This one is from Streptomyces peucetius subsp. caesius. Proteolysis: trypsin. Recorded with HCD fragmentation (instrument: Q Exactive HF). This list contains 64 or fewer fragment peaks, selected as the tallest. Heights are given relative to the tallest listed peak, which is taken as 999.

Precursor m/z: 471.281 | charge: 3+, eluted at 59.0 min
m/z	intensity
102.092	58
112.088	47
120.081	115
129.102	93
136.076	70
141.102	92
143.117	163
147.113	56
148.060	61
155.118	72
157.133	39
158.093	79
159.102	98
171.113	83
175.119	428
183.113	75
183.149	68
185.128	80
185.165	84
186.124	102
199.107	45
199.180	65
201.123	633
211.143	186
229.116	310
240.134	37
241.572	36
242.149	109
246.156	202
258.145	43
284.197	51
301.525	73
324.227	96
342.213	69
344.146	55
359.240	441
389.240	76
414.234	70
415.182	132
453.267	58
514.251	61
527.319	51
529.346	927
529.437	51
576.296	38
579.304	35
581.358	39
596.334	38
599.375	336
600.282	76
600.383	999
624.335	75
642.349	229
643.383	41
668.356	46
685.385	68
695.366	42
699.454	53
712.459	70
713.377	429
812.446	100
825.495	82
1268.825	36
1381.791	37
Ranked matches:
  (+57.02)-KLDLDAVAGILAR (confidence 45%)
  K(+57.02)LDLDAVAGILAR (confidence 40%)
  none of these (confidence 15%)
Localization is not certain.
Peak assignments (first sequence): y1 (175.12), y2 (246.16), y3 (359.24), y5 (529.35), y6 (600.38), y7 (699.45), b1 (186.12), b3 (414.23), b4 (527.32), b5 (642.35), b6 (713.38), b7 (812.45), y1-17 (158.09), y3-17 (342.21), b2-18^2 (141.10), b3-17^2 (199.11), b5-18 (624.34), b6-18 (695.37), a6 (685.39), internal AV-28 (143.12), internal LA-28 (157.13), internal AV (171.11), internal LA (185.13), internal LD-28 (201.12), internal LD (229.12), internal AVA (242.15), internal GIL (284.20), internal DLD (344.15), internal DLDA (415.18), imm. R-17 (112.09)